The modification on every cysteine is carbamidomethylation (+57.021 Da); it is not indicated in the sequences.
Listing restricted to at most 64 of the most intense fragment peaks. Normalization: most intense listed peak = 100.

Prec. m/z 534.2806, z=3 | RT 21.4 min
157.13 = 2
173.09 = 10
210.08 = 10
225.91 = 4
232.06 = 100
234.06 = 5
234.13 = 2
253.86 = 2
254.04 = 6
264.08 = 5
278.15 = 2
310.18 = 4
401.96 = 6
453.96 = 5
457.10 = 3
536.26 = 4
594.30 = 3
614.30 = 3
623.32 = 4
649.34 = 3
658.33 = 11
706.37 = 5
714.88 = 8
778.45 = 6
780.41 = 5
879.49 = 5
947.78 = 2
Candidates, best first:
#1 TAIANNHVVSFHYK (0.90)
Modifications: none | Monoisotopic mass: 1599.8158 Da | Error: +2.6 ppm | Share of listed intensity explained: 23% | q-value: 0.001 | Neutral mass: 1599.820 Da
Peaks accounted for: 173.09 (b2); 310.18 (y2); 594.30 (y4); 614.30 (y10-NH3(2+)); 658.33 (y11(2+)); 706.37 (y12-NH3(2+)); 714.88 (y12(2+)); 780.41 (y6); 879.49 (y7)

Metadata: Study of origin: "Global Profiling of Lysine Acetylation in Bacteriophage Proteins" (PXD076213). The study profiles lysine acetylation across the proteome of the Acinetobacter baumannii phage vB_AbaM_DLP3. It compares purified phage particles with phage-infected host cells sampled 15 minutes after infection, and tests several protein solubilisation methods (urea, RapiGest, deoxycholate) to improve coverage. Cleavage enzyme: trypsin. Acquisition: HCD on Q Exactive HF.